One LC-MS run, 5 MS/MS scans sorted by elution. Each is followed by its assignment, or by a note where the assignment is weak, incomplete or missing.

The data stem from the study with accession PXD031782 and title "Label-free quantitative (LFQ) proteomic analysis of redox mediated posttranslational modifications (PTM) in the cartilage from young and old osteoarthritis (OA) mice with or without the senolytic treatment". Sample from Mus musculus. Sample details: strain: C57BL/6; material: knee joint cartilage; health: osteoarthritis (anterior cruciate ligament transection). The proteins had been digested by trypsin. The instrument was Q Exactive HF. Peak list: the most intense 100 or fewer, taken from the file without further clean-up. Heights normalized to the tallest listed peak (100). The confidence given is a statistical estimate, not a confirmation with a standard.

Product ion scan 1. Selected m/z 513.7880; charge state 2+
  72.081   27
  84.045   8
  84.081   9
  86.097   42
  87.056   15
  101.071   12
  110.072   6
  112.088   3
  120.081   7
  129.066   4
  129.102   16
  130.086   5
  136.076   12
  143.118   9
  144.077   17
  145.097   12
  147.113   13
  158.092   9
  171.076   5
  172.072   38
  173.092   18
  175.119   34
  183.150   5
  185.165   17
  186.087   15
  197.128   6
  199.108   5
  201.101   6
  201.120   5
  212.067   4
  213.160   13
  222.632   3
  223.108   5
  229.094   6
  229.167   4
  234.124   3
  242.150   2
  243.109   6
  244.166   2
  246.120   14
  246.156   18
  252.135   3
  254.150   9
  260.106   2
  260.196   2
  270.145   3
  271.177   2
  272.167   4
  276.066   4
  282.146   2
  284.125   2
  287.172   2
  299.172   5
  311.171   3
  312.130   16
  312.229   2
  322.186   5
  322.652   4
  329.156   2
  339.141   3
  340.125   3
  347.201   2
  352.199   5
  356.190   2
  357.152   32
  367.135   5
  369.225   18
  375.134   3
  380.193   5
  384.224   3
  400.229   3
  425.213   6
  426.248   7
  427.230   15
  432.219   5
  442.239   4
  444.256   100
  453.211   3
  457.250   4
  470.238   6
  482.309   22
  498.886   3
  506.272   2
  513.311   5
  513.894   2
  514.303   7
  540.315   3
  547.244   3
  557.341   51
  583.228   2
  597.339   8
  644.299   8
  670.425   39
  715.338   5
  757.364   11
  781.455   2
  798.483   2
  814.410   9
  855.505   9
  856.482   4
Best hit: [+57.0215]-GGGQIIPTAR
Probability correct: 0.65
Fragment assignments:
ion	m/z
y1	175.12
y2	246.16
y3	347.20
y4	444.26
y5	557.34
y6	670.43
y7	798.48
y8	855.51
b2	172.07
b3	229.09
b4	357.15
b5	470.24
y1-NH3	158.09
y4-H2O	426.25
y4-NH3	427.23
y5-NH3	540.32
y7-NH3	781.46
b4-H2O	339.14
b4-NH3	340.13
b5-NH3	453.21
a1	87.06
a2	144.08
a3	201.10
a4	329.16
a5	442.24
internal TA-CO	145.10
internal TA	173.09
internal GQ	186.09
internal PT	199.11
internal QI	242.15
internal GGQ	243.11
internal PTA-H2O	252.14
internal PTA	270.15
internal GQI	299.17
internal GGQI	356.19
immonium Q-NH3	84.05
immonium L/I	86.10
immonium Q	101.07
immonium R-NH3	112.09

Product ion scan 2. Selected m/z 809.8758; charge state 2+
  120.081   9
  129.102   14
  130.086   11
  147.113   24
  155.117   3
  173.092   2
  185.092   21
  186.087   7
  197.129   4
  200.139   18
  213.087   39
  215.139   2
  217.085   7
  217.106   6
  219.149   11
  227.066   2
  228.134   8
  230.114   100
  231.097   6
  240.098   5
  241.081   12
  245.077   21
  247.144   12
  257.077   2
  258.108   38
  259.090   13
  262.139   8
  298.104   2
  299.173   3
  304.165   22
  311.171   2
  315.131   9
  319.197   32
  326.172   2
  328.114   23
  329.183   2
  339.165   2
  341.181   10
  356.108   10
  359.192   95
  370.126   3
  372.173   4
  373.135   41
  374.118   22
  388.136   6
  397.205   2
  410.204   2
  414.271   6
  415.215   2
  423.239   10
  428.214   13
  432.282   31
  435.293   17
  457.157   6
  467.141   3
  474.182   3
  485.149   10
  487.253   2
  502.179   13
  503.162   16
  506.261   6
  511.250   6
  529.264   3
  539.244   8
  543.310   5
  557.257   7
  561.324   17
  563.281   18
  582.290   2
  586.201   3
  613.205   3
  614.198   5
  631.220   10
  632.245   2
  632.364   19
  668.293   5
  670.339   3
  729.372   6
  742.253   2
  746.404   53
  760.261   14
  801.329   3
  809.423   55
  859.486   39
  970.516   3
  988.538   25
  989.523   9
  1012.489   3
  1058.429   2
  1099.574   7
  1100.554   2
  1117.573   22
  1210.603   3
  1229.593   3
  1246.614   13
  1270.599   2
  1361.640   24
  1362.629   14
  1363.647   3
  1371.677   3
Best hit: [+57.0215]-AEDEEEINAELTAK
Probability correct: 0.50
Other possibilities: AE[+57.0215]DEEEINAELTAK 0.15
Too few site-determining ions to place the modification firmly.
Fragment assignments (first sequence):
ion	m/z
y1	147.11
y3	319.20
y4	432.28
y5	561.32
y6	632.36
y7	746.40
y8	859.49
y9	988.54
y10	1117.57
y11	1246.61
y12	1361.64
b2	258.11
b3	373.14
b4	502.18
b5	631.22
b6	760.26
b9	1058.43
y1-H2O	129.10
y1-NH3	130.09
y2-H2O	200.14
y4-H2O	414.27
y5-H2O	543.31
y7-NH3	729.37
y9-H2O	970.52
y10-NH3	1100.55
y11-NH3	1229.59
b2-H2O	240.10
b5-H2O	613.21
b6-H2O	742.25
a2	230.11
a4	474.18
internal TA	173.09
internal NA	186.09
internal LT-H2O	197.13
internal LT	215.14
internal ED-H2O	227.07
internal IN	228.13
internal EE-CO	231.10
internal EE-H2O	241.08
internal ED	245.08
internal EE	259.09
internal INA	299.17
internal NAE	315.13
internal EDE-H2O	356.11
internal EEE-H2O	370.13
internal EDE	374.12
internal EEE	388.14
internal EINA	428.21
internal EDEE	503.16

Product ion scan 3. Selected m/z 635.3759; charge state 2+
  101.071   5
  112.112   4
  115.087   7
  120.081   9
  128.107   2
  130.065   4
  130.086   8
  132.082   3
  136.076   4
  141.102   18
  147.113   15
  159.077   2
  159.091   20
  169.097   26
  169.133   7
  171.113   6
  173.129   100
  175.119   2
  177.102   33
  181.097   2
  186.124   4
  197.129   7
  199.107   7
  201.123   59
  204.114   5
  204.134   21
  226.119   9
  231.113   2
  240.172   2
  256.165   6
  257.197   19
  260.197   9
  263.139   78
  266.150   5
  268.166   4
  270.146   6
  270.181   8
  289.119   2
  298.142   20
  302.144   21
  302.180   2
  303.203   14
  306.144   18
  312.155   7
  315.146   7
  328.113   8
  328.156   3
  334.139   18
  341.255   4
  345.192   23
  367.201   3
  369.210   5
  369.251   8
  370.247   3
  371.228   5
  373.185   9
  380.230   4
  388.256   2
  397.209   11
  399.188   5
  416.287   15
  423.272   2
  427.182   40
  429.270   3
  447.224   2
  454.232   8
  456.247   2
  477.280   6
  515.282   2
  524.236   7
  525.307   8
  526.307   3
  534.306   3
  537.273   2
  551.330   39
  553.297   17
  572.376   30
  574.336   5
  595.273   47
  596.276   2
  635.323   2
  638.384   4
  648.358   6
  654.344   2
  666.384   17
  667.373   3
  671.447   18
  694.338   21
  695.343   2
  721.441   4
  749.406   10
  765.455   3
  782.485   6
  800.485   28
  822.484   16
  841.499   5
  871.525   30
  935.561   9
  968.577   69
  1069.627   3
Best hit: SITPAEVGVLVGK
Probability correct: 0.99
Mods: none
Taxon: Mus musculus
Termini: one end was not made by the enzyme
Fragment assignments:
ion	m/z
y1	147.11
y2	204.13
y3	303.20
y4	416.29
y6	572.38
y7	671.45
y8	800.49
y9	871.53
y10	968.58
y11	1069.63
b2	201.12
y1-NH3	130.09
y2-H2O	186.12
a2	173.13
internal VGV	256.17
internal TPA	270.15
internal GVL	270.18
internal PAE	298.14
internal VGVL	369.25
internal PAEV	397.21
internal TPAE	399.19
internal PAEVG	454.23
internal PAEVGV	553.30

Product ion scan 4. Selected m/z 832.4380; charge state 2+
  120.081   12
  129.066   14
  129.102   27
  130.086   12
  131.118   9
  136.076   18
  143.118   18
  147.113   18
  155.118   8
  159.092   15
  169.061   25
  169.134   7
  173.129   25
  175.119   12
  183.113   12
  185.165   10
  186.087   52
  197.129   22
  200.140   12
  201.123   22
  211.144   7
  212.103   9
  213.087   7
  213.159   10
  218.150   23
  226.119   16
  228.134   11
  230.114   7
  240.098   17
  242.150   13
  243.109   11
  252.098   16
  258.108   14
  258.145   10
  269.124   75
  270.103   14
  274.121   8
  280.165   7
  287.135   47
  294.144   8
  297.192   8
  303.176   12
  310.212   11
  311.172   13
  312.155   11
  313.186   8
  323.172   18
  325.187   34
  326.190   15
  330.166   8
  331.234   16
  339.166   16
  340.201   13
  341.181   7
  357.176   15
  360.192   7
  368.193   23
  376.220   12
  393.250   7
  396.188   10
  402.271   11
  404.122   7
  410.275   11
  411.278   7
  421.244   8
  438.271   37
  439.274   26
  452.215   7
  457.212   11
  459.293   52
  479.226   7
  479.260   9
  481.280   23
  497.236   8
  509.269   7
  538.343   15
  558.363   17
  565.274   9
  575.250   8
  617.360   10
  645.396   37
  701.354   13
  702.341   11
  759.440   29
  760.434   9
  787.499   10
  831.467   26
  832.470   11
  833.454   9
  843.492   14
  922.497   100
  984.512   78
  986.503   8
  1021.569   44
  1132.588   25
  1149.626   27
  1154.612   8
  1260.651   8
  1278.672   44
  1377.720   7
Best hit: GQTVQ[+0.9840]QVYNSVGALAK
Probability correct: 0.99
Mods: deamidation on Q5
Fragment assignments:
ion	m/z
y1	147.11
y2	218.15
y3	331.23
y4	402.27
y5	459.29
y6	558.36
y7	645.40
y8	759.44
y9	922.50
y10	1021.57
y11	1149.63
y12	1278.67
b2	186.09
b3	287.14
y1-H2O	129.10
y1-NH3	130.09
y2-H2O	200.14
y2-NH3	201.12
y12-H2O	1260.65
b2-NH3	169.06
b3-H2O	269.12
b4-H2O	368.19
b5-H2O	497.24
internal GA	129.07
internal QT-H2O	212.10
internal QV	228.13
internal QT	230.11
internal GAL	242.15
internal Q[+0.9840]Q	258.11
internal TVQ[+0.9840]-H2O	312.16
internal GALA	313.19
internal TVQ[+0.9840]	330.17
internal VQ[+0.9840]Q	357.18
immonium Y	136.08

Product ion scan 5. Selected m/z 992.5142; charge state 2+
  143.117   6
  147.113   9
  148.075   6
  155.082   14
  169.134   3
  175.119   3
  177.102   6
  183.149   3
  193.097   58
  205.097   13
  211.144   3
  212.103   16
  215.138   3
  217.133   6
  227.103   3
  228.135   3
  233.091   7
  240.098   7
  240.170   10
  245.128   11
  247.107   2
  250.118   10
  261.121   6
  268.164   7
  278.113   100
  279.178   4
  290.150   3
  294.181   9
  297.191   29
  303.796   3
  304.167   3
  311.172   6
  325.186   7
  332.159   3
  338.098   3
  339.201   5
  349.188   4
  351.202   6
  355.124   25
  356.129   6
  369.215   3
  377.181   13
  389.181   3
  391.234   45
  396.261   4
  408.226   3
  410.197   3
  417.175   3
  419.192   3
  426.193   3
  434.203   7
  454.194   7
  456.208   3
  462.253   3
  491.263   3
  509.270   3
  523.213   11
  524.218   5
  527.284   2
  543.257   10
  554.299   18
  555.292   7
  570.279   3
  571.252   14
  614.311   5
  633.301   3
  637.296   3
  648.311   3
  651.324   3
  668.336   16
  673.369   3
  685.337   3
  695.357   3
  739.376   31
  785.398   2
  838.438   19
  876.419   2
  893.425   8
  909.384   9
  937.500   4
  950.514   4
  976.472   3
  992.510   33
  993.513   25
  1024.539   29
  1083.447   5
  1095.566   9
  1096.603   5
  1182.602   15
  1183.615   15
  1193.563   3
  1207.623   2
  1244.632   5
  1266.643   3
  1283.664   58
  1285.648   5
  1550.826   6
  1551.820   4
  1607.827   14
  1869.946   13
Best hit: [+57.0215]-YGVGPGITSASVVANYPFK
Probability correct: 0.70
Fragment assignments:
ion	m/z
y1	147.11
y2	294.18
y3	391.23
y4	554.30
y5	668.34
y6	739.38
y7	838.44
y8	937.50
y9	1024.54
y10	1095.57
y11	1182.60
y12	1283.66
y15	1550.83
y16	1607.83
b2	278.11
b3	377.18
b4	434.20
y5-NH3	651.32
y12-NH3	1266.64
a1	193.10
a2	250.12
a3	349.19
p++	992.51
internal GP	155.08
internal GPG	212.10
internal IT	215.14
internal PF-CO	217.13
internal PF	245.13
internal YP	261.12
internal PGI	268.16
internal GVGP	311.17
internal GPGI	325.19
internal PGIT	369.22
internal PGITSA	527.28
y11 M+1	1183.62
y15 M+1	1551.82